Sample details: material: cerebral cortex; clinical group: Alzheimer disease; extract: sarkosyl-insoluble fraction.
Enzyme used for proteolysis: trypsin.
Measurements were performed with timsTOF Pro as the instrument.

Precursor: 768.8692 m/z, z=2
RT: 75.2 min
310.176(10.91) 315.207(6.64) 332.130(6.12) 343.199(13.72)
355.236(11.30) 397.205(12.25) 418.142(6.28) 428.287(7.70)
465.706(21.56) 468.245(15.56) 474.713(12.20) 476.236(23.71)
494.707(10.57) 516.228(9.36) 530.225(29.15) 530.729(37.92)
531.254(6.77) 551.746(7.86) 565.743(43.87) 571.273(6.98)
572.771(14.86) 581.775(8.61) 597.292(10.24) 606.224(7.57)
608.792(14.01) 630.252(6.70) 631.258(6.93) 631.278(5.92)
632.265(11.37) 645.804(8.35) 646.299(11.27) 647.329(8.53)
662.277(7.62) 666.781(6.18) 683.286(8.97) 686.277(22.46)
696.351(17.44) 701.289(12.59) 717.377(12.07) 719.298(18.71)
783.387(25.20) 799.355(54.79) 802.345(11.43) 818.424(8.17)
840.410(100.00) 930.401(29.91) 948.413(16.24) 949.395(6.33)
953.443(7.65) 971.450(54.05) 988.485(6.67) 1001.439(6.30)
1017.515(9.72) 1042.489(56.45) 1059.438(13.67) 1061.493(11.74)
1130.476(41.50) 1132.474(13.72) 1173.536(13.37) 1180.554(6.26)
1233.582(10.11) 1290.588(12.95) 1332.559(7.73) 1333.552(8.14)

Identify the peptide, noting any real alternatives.
1) AC[Propionamide]GDSTLTQITAGLD	confident

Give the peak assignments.
418.142 -> b4, 476.236 -> y5, 606.224 -> b6, 701.289 -> b7-H2O, 717.377 -> y7, 719.298 -> b7, 802.345 -> b8-H2O, 818.424 -> y8, 930.401 -> b9-H2O, 948.413 -> b9, 1061.493 -> b10, 1233.582 -> b12, 1290.588 -> b13

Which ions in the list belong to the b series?
b4, b6, b7, b9, b10, b12 and b13.

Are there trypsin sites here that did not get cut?
None.

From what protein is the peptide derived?
Guanine nucleotide-binding protein G(I)/G(S)/G(T) subunit beta-2 (GNB2, P62879), residues 24 to 38.